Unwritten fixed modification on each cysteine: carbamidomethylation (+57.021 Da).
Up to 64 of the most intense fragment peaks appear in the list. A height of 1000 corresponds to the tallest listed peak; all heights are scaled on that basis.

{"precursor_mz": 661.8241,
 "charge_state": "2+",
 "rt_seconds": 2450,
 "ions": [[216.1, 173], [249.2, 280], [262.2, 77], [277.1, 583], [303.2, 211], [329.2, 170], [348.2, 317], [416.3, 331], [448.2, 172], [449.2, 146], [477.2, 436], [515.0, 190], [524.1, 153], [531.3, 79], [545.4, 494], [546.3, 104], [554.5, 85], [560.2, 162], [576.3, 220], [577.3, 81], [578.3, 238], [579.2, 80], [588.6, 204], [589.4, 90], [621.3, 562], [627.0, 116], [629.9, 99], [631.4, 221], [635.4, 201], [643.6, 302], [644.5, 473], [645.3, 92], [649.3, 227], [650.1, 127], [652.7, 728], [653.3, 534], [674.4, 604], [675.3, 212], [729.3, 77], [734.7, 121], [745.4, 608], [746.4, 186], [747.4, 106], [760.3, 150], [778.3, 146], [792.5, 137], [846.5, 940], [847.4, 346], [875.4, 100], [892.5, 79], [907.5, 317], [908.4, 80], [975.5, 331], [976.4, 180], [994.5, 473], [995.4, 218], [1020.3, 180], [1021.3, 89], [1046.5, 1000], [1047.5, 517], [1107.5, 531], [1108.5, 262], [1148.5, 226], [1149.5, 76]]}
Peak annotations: 303.2 = y2; 416.3 = y3; 545.4 = y4; 674.4 = y5; 745.4 = y6; 846.5 = y7; 975.5 = y8; 1046.5 = y9; 524.1 = y9²⁺; 588.6 = y10²⁺; 277.1 = b2; 348.2 = b3; 477.2 = b4; 578.3 = b5; 649.3 = b6; 778.3 = b7; 907.5 = b8; 1148.5 = b10; 560.2 = b5-H2O; 631.4 = b6-H2O; 760.3 = b7-H2O; 249.2 = a2; 652.7 = prec-H2O²⁺; 546.3 = y4 13C; 579.2 = b5 13C; 650.1 = b6 13C; 675.3 = y5 13C; 746.4 = y6 13C; 847.4 = y7 13C; 908.4 = b8 13C; 976.4 = y8 13C; 1047.5 = y9 13C; 1149.5 = b10 13C
Interpretation: FEAETAEELQR (99%)
Modified residues: none; Chemical formula: C56H87N15O22; Error: +14.1 ppm; Backbone bonds with an ion: 10 of 10; Stretches of unproven order: none

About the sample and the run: Sample conditions: organism: Azotobacter chroococcum; strain: NCIMB 8003; material: cells. The peptides come from proteins digested with trypsin. Tandem mass spectra were obtained on Orbitrap Fusion by means of CID fragmentation. Fragments were measured at unit resolution, so match them within 0.5 m/z.